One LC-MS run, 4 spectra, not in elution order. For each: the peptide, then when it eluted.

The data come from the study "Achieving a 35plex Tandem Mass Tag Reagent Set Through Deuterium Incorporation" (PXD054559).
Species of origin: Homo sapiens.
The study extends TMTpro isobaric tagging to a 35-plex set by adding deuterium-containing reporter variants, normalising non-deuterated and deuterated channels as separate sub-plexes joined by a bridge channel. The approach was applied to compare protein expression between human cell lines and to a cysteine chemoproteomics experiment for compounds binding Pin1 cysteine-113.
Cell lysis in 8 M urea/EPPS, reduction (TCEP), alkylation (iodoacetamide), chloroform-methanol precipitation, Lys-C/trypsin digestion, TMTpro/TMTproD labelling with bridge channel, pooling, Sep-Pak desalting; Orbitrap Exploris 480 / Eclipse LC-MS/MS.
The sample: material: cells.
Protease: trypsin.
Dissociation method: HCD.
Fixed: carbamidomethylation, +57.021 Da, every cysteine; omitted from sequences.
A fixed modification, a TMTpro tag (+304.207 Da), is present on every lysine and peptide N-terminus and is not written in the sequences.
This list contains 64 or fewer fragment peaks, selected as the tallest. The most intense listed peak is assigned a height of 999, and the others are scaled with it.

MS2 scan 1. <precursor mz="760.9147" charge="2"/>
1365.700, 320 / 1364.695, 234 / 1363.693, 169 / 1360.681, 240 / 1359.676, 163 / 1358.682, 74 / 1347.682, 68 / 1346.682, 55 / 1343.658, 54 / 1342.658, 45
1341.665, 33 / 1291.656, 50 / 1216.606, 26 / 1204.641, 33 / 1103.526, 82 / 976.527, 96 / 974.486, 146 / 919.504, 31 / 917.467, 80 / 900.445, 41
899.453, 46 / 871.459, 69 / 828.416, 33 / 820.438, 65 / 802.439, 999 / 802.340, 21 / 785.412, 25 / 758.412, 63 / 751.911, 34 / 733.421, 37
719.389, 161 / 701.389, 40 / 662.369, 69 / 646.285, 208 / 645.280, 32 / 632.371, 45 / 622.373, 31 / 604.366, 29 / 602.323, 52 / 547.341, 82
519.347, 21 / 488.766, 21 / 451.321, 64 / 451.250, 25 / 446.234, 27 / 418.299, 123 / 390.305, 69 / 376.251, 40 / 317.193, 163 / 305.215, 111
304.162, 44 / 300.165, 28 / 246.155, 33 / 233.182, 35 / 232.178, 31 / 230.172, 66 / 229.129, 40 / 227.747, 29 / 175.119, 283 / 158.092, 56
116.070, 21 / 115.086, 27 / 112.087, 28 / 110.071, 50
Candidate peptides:
1. LEGN(+0.98)TVGVEAAR, 99%
Annotation: 112.087 (immonium R-NH3), 158.092 (y1-NH3), 175.119 (y1), 229.129 (y2-NH3), 246.155 (y2), 300.165 (y3-NH3), 305.215 (intact tag), 317.193 (y3), 390.305 (a1), 418.299 (b1), 446.234 (y4), 519.347 (a2), 547.341 (b2), 602.323 (y6), 604.366 (b3), 701.389 (y7), 719.389 (b4), 751.911 (precursor-H2O^2), 785.412 (y8-NH3), 802.439 (y8), 820.438 (b5), 899.453 (y9-H2O), 900.445 (y9-NH3), 917.467 (y9), 919.504 (b6), 974.486 (y10), 976.527 (b7), 1103.526 (y11), 1204.641 (b9)
Recorded at 32.3 min

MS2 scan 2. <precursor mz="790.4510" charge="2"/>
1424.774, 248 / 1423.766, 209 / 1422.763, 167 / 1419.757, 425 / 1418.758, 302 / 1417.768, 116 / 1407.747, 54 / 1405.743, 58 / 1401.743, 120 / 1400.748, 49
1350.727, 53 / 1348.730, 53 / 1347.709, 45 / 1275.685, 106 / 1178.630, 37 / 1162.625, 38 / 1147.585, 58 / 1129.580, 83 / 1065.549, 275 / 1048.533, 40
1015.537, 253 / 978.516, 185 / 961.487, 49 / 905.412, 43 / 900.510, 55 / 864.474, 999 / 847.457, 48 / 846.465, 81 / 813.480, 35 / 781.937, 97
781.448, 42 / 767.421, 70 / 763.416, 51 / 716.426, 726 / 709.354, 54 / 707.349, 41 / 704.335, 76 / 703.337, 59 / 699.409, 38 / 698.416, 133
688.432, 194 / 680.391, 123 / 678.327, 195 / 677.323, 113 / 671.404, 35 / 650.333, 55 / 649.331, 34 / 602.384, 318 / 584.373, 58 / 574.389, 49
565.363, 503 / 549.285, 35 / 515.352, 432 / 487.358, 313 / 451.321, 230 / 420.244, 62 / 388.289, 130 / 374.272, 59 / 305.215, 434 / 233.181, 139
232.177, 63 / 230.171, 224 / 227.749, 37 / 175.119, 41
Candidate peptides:
1. PISNPSDNK, 99%
Annotation: 305.215 (intact tag), 374.272 (a1), 451.321 (y1), 487.358 (a2), 515.352 (b2), 565.363 (y2), 574.389 (a3), 584.373 (b3-H2O), 602.384 (b3), 680.391 (y3), 688.432 (a4), 698.416 (b4-H2O), 716.426 (b4), 767.421 (y4), 781.448 (precursor-H2O^2), 781.937 (precursor-NH3^2), 813.480 (b5), 846.465 (y5-H2O), 864.474 (y5), 900.510 (b6), 961.487 (y6-NH3), 978.516 (y6), 1015.537 (b7), 1065.549 (y7), 1129.580 (b8), 1178.630 (y8)
Recorded at 23.7 min

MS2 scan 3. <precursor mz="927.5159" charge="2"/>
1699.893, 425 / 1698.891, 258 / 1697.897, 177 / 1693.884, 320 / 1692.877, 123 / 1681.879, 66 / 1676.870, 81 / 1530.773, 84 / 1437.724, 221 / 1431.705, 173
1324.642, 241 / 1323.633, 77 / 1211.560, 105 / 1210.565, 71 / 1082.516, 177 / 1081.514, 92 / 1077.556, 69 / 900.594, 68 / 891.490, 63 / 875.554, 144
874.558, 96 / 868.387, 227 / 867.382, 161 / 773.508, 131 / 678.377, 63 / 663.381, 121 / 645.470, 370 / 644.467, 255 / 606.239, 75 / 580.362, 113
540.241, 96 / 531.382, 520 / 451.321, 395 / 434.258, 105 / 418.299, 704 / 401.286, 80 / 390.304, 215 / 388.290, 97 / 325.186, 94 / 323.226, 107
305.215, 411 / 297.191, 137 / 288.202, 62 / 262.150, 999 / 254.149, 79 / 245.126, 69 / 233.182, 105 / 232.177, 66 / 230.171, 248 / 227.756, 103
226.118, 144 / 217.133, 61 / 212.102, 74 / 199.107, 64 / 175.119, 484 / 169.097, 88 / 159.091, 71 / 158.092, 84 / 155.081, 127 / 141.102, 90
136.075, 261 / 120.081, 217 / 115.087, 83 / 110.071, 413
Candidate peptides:
1. LILETLPTEYDSR, 99%
Annotation: 136.075 (immonium Y), 158.092 (y1-NH3), 175.119 (y1), 245.126 (y2-NH3), 262.150 (y2), 305.215 (intact tag), 390.304 (a1), 418.299 (b1), 531.382 (b2), 540.241 (y4), 606.239 (int(PTEYD)), 644.467 (b3), 773.508 (b4), 867.382 (y7), 874.558 (b5), 1081.514 (y9), 1210.565 (y10), 1211.560 (y10+i), 1323.633 (y11)
Recorded at 79.9 min

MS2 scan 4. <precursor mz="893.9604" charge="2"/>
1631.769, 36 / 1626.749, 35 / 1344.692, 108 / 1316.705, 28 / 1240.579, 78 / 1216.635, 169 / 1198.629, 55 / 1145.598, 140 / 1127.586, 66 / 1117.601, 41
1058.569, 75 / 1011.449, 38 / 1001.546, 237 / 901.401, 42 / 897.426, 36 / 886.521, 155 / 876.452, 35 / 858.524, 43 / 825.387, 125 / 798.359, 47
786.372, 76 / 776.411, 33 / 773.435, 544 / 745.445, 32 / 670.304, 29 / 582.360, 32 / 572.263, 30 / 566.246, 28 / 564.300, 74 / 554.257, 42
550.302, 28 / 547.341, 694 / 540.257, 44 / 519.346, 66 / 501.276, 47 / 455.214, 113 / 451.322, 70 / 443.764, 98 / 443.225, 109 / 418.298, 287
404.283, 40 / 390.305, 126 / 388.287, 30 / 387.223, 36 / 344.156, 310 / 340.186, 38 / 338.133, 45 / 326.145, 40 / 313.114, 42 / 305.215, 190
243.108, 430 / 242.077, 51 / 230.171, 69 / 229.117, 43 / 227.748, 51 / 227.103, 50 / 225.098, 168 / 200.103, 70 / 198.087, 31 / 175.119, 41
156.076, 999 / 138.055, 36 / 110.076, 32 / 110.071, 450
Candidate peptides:
1. IEPELDGSAQVTSH, 99%
Annotation: 110.071 (immonium H), 156.076 (y1), 200.103 (int(AQ)), 225.098 (y2-H2O), 227.103 (int(EP)), 229.117 (int(LD)), 243.108 (y2), 305.215 (intact tag), 326.145 (y3-H2O), 340.186 (int(PEL)), 344.156 (y3), 390.305 (a1), 418.298 (b1), 443.225 (y4), 455.214 (int(PELD)), 519.346 (a2), 547.341 (b2), 554.257 (y5-NH3), 572.263 (y11^2), 745.445 (a4), 773.435 (b4), 786.372 (y8), 858.524 (a5), 886.521 (b5), 901.401 (y9), 1001.546 (b6), 1058.569 (b7), 1117.601 (a8), 1127.586 (b8-H2O), 1145.598 (b8), 1198.629 (b9-H2O), 1216.635 (b9), 1240.579 (y12), 1316.705 (a10), 1344.692 (b10)
Recorded at 40.9 min